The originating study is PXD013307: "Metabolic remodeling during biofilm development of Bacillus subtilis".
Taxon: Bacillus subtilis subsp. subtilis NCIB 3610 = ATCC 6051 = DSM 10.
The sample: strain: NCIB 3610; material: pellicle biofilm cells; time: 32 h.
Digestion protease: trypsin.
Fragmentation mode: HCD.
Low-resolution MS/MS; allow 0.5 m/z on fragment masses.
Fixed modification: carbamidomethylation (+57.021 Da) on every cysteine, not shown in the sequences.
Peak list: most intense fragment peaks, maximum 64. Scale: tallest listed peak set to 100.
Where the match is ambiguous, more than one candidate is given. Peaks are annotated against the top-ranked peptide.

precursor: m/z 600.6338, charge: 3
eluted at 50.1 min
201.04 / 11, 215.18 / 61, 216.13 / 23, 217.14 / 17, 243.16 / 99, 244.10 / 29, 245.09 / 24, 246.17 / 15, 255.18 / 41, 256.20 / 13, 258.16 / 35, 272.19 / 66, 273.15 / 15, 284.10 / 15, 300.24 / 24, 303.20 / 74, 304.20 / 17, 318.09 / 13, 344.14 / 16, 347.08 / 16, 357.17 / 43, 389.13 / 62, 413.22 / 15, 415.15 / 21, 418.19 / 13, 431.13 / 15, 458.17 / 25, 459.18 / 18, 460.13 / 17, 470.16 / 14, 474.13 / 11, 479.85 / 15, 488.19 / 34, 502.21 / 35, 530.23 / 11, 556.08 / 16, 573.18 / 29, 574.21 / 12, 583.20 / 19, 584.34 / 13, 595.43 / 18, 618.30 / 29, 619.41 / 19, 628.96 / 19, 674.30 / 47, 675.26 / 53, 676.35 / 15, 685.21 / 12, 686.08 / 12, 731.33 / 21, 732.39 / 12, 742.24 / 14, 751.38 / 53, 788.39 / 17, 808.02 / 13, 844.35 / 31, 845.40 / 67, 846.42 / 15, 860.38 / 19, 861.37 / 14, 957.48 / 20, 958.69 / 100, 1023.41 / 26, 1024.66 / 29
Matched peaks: a2 = 272.19, b2 = 300.24, y2 = 303.20, y3 = 418.19, b3 = 431.13, y5 = 618.30, y11 2+ = 685.21, y6 = 731.33, y6 isotope = 732.39, y7 = 860.38, y8 = 1023.41
Peptide candidates:
1. WLMNTMYELTVDKR (99%)
Theoretical neutral mass: 1798.8746 Da | Mass error: +2.8 ppm | Matched intensity: 18% | Backbone bonds with an ion: 8 of 13 | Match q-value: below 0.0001 | Species: Bacillus subtilis | Neutral mass: 1798.880 Da | Order taken from the database: W1-L2, N4-M6, T10-V11, K13-R14